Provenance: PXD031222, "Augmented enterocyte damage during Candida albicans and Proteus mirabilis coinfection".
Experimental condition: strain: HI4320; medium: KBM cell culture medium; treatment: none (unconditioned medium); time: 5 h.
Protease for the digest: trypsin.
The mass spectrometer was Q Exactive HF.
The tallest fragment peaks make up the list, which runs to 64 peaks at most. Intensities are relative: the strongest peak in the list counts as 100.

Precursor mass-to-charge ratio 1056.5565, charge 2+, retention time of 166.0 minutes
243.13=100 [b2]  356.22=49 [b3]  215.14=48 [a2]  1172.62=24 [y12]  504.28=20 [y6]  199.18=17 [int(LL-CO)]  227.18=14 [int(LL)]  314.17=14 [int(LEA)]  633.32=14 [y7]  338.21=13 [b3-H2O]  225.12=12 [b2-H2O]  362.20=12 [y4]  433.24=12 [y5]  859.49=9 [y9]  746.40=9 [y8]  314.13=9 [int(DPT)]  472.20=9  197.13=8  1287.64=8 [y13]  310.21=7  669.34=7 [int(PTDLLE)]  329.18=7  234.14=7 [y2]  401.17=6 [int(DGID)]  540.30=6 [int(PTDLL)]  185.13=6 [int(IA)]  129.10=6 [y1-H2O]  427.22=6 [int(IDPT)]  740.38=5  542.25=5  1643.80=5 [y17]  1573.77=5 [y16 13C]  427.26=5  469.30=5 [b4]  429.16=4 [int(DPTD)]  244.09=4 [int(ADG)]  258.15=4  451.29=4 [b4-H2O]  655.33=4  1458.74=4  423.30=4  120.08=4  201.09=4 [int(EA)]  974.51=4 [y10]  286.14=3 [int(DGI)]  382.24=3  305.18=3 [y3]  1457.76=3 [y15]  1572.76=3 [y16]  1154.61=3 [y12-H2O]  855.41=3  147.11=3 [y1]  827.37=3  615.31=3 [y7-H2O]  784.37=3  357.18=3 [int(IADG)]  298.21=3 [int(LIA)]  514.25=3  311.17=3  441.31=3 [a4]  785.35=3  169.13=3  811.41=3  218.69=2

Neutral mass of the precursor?
Take the m/z, subtract 1.00728, multiply what remains by 2, and you get 2111.098 Da.

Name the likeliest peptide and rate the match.
ELLIADGIDPTDLLEAAGASK
Certainty: confident, 99%

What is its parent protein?
DNA-binding protein (hns, B4EXS1, Proteus mirabilis), residues 63 to 83.